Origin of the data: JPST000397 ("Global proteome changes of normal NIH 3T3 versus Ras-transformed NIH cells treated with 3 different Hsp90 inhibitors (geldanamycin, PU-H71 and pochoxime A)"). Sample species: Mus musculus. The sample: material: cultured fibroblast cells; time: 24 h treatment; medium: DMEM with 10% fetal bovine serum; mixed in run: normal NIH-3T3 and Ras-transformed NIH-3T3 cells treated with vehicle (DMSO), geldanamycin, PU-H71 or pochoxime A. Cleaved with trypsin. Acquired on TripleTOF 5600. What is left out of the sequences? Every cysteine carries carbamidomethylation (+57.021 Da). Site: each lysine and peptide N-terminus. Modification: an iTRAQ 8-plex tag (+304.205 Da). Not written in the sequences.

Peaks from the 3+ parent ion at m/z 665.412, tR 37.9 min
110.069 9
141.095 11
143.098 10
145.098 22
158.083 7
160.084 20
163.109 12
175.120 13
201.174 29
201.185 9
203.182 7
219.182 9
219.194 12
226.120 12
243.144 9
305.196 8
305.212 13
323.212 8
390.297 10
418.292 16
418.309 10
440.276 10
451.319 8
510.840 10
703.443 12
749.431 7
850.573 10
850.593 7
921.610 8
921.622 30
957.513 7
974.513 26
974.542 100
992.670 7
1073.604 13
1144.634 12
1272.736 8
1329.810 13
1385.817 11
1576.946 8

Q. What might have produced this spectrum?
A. IKAVPQLQGYLR (0.98)

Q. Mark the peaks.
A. y1 (175.12), whole tag (305.21), a1 (390.30), b1 (418.29), y6 (749.43), b2 (850.59), b3 (921.62), y8-17 (957.51), y8 (974.54), y9 (1073.60), y10 (1144.63), y11 (1576.95)

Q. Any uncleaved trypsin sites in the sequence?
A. It contains 1, located after K2.

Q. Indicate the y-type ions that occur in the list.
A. y1, y6, y8, y9, y10 and y11.

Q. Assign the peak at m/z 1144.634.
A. m/z 1144.634 corresponds to y10, i.e. the last 10 residues (AVPQLQGYLR), charge 1+.